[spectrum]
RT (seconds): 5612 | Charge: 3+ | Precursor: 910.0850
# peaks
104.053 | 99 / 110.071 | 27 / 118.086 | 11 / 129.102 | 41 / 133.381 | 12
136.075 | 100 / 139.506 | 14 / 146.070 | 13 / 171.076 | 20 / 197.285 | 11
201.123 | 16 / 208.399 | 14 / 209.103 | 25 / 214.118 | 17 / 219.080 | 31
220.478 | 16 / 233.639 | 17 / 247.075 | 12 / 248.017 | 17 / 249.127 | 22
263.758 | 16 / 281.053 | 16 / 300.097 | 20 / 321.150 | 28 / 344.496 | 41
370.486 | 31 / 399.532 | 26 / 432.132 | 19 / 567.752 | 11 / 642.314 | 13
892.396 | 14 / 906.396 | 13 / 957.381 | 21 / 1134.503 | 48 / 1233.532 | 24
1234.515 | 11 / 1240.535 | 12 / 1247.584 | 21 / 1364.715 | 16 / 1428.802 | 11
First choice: KPTDAESYGNAIYIANHQNNYDMV (confidence 90%)
Precursor error: +3.5 ppm
Matched intensity: 40%
Backbone bonds with an ion: 6 of 23
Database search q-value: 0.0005
From protein: 1-acyl-sn-glycerol-3-phosphate acyltransferase (plsC, P26647)
Specificity: one end was not made by the enzyme
Order taken from the database: K1-E6, S7-Y8, G9-A11, Y13-D22
Assigned peaks:
  118.086 y1
  249.127 y2
  642.314 b6
  892.396 b8
  1134.503 b11
  567.752 b11^2
  1247.584 b12
  1240.535 b22^2
  104.053 immonium M
  110.071 immonium H
  136.075 immonium Y

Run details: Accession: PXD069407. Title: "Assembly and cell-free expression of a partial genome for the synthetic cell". Conditions of this sample: material: cell-free expression reaction (PURE system); time: 16 h at 37 °C; extract: tryptic digest. The protein sample was treated with trypsin for digestion. Tandem mass spectra were obtained on Q Exactive.